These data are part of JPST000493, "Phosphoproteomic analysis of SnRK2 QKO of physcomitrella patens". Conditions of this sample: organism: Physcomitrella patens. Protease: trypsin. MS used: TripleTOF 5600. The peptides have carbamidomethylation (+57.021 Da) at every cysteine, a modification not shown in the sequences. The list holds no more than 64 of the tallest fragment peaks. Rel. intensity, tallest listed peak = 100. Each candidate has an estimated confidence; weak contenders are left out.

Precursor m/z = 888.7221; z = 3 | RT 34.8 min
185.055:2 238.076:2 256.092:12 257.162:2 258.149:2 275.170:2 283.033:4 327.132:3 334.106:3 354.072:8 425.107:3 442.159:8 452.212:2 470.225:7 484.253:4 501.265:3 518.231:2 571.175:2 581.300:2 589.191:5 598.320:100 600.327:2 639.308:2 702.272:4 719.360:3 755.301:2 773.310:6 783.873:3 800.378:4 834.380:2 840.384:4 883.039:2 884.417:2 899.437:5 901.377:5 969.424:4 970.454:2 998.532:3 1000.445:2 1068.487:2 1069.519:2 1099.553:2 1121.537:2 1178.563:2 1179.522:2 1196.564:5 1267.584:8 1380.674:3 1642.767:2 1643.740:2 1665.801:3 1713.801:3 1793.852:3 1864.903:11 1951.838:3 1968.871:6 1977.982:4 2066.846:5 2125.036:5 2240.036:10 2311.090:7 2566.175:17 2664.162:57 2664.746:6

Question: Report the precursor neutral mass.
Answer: Computed: 2663.144 Da. Method: (m/z − 1.00728) × 3.

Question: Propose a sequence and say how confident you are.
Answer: S[Phospho]DAADM[Oxidation]LAQVESNHTVVSDPPEQK 0.99

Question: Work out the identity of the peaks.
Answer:
| m/z | ion |
|---|---|
| 185.055 | b2-H3PO4 |
| 256.092 | b3-H3PO4 |
| 257.162 | y2-H2O |
| 258.149 | y2-NH3 |
| 275.170 | y2 |
| 283.033 | b2 |
| 327.132 | b4-H3PO4 |
| 334.106 | int ADM[Oxidation] |
| 354.072 | b3 |
| 425.107 | b4 |
| 442.159 | b5-H3PO4 |
| 452.212 | int PPEQ |
| 501.265 | y4 |
| 581.300 | y5-NH3 |
| 589.191 | b6-H3PO4 |
| 598.320 | y5 |
| 702.272 | b7-H3PO4 |
| 719.360 | y13++ |
| 773.310 | b8-H3PO4 |
| 783.873 | y14++ |
| 800.378 | y7 |
| 834.380 | b16-H3PO4++ |
| 883.039 | precursor-NH3+++ |
| 899.437 | y8 |
| 901.377 | b9-H3PO4 |
| 998.532 | y9 |
| 1000.445 | b10-H3PO4 |
| 1099.553 | y10 |
| 1665.801 | y15 |
| 1793.852 | y16 |
| 1864.903 | y17 |
| 1951.838 | b18 |
| 1968.871 | b19-H3PO4 |
| 1977.982 | y18 |
| 2066.846 | b19 |
| 2125.036 | y19 |
| 2240.036 | y20 |
| 2311.090 | y21 |
| 2664.162 | precursor |

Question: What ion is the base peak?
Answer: At m/z 598.320: y5, corresponding to the last 5 residues (PPEQK), charge 1+.

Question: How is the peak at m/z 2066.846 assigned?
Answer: The peak at m/z 2066.846 is assigned to b19, which represents the first 19 residues (SDAADMLAQVESNHTVVSD), charge 1+.